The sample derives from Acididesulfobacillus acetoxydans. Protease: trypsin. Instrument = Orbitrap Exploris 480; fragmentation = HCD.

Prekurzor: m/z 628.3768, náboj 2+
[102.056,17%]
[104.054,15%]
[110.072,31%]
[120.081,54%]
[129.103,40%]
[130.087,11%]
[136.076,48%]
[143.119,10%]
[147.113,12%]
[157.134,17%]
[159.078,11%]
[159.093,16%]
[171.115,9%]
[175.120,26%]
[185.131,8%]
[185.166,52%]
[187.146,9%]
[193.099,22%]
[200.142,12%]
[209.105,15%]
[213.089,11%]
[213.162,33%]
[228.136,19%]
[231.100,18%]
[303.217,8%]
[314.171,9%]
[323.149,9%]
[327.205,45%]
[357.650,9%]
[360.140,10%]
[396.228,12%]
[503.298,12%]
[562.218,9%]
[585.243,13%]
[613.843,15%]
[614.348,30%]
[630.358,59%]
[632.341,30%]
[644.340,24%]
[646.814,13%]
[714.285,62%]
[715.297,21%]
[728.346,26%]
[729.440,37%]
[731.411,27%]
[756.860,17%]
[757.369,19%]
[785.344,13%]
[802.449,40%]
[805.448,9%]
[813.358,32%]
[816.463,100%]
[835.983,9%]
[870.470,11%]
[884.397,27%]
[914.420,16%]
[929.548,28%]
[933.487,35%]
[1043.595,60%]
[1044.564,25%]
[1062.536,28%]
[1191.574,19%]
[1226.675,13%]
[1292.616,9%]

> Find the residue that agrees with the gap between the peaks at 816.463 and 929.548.
The two peaks differ by 113.085; this matches leucine or isoleucine (L/I), residue mass 113.084.

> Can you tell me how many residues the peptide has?
Number of residues: 12.

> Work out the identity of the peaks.
175.120 y1 | 630.358 y6 | 816.463 y8 | 929.548 y9 | 1043.595 y10 | 213.162 b2 | 327.205 b3 | 185.166 a2 | 102.056 Imm-E

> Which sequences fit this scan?
  VLNLSVGEVLGR: 0.99
Further peaks fit a co-eluting peptide: AHNFDEVALGYTEEMAVEEAKR (4+, m/z 628.05): 209.105 b2 | 303.217 y2 | 323.149 b3 | 503.298 y4 | 585.243 b5 | 632.341 y5 | 714.285 b6 | 731.411 y6 | 802.449 y7 | 813.358 b7 | 884.397 b8 | 933.487 y8 | 1062.536 y9 | 1191.574 y10 | 1292.616 y11